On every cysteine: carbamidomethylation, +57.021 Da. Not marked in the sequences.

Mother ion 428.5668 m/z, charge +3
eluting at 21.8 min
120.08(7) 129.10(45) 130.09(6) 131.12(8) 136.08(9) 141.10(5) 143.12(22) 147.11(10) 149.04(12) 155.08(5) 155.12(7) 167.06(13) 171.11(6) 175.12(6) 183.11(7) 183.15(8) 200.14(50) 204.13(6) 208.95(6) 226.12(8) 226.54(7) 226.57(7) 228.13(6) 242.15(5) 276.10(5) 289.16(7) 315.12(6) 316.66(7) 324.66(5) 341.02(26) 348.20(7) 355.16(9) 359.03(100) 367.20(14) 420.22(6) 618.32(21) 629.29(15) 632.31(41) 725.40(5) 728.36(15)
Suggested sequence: GIGPAYADKVHR
Match probability: 90%
Modifications: none
Elemental formula: C57H90N18O16
Theoretical neutral mass: 1282.6782 Da
Share of listed intensity explained: 19%
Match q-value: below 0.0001
Protein: Adenylosuccinate synthetase (purA, H9UDX1)
Position in protein: 131-142
Ions assigned:
immonium Y 136.08
a2 143.12
b2 171.11
y1 175.12
a3 200.14
b3 228.13
y6 725.40

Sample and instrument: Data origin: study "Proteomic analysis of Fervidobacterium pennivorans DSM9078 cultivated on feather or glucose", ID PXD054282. The sample was taken from Fervidobacterium pennivorans DSM 9078. Sample conditions: strain: DSM 9078; genome: CP003260. Digestion: trypsin. Which instrument? Orbitrap Exploris 480.